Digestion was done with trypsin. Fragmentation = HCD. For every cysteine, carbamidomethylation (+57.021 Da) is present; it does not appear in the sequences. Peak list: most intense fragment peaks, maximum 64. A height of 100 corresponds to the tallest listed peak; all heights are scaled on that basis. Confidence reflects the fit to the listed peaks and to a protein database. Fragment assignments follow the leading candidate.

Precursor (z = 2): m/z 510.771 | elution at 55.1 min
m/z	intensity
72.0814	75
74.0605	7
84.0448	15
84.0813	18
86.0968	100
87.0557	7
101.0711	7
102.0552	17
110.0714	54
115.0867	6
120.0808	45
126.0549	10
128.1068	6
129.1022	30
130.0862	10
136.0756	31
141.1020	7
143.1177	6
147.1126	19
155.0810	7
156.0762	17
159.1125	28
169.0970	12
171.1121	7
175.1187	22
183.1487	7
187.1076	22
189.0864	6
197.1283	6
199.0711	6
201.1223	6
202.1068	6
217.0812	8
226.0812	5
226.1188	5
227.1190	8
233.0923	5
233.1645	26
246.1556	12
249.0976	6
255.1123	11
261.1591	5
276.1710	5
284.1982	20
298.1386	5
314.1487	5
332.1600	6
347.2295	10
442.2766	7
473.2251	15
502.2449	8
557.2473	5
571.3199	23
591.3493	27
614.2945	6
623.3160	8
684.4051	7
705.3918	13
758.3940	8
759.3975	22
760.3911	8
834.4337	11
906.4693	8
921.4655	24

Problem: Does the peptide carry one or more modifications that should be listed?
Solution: No, nothing to report.

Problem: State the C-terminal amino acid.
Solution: It is lysine (K).

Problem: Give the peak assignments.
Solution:
imm(V)	72.08
imm(E-H2O)	84.04
imm(K-NH3)	84.08
imm(L/I)	86.10
imm(N)	87.06
imm(E)	102.06
imm(F)	120.08
y1-H2O	129.10
y1-NH3	130.09
y1	147.11
a2	159.11
b2-H2O	169.10
b2	187.11
internal-SE-CO	189.09
internal-SE-H2O	199.07
internal-SI	201.12
internal-SE	217.08
b3-H2O	298.14
internal-PFS-H2O	314.15
internal-PFS	332.16
y3	347.23
y5	591.35
y6	705.39
y7	834.43
y8	921.47

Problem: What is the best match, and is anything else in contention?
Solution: VSENPFSIK 0.99

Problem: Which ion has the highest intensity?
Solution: Identity of m/z 86.0968: imm(L/I) - the immonium ion of leucine or isoleucine.